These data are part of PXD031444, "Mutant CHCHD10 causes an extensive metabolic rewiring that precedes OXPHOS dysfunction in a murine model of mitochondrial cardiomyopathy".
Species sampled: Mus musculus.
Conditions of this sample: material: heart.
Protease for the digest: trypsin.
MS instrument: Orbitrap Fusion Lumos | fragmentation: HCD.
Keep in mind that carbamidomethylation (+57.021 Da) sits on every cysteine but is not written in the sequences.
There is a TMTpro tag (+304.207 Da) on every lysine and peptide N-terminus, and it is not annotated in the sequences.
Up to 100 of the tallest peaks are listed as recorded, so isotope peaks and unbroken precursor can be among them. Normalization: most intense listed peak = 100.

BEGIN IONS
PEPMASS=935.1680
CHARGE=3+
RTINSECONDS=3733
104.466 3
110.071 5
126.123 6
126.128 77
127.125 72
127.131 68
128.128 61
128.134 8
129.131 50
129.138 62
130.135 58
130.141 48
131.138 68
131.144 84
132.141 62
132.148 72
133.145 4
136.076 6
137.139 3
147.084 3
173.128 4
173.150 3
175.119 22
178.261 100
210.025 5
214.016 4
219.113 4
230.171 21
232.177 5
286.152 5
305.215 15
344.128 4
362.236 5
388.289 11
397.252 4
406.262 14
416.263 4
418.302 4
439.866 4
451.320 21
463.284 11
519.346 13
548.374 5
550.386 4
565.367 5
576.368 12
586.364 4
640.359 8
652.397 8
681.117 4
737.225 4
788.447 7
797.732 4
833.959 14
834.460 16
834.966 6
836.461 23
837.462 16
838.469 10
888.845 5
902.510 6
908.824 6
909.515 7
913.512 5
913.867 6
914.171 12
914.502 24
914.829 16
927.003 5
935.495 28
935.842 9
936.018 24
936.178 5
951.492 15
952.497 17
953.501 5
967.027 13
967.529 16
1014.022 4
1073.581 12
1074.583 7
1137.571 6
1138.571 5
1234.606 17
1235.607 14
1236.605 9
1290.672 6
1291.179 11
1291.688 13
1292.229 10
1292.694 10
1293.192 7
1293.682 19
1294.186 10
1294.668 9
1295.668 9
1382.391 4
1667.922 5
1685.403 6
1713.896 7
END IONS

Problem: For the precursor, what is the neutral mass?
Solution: Neutral mass = 3 × (m/z − 1.00728) = 2802.482 Da.

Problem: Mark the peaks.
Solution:
* 175.119 = y1
* 416.263 = y3
* 586.364 = y5
* 836.461 = y7
* 951.492 = y8
* 1234.606 = y11
* 406.262 = b1
* 519.346 = b2
* 1137.571 = b7
* 833.959 = b9^2+
* 927.003 = b11^2+
* 286.152 = y2-17
* 1073.581 = b7-64
* 136.076 = imm Y
* 305.215 = whole tag
* 126.123 = tag reporter
* 126.128 = tag reporter
* 127.125 = tag reporter
* 127.131 = tag reporter
* 128.128 = tag reporter
* 128.134 = tag reporter
* 129.131 = tag reporter
* 129.138 = tag reporter
* 130.135 = tag reporter
* 130.141 = tag reporter
* 131.138 = tag reporter
* 131.144 = tag reporter
* 132.141 = tag reporter
* 132.148 = tag reporter
* 133.145 = tag reporter
* 834.460 = b9^2+ iso1
* 834.966 = b9^2+ iso2
* 837.462 = y7 iso1
* 838.469 = y7 iso2
* 952.497 = y8 iso1
* 953.501 = y8 iso2
* 1074.583 = b7-64 iso1
* 1138.571 = b7 iso1
* 1235.607 = y11 iso1
* 1236.605 = y11 iso2

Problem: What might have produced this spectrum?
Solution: TLM[Oxidation]LNEDKPADDYSAVLQR
How sure: 0.99
Could also be: nothing close

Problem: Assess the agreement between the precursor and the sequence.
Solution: The expected m/z is 935.1646, making the error +3.7 ppm.

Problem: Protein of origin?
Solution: Sarcalumenin (Srl, Q7TQ48), residues 40 to 58.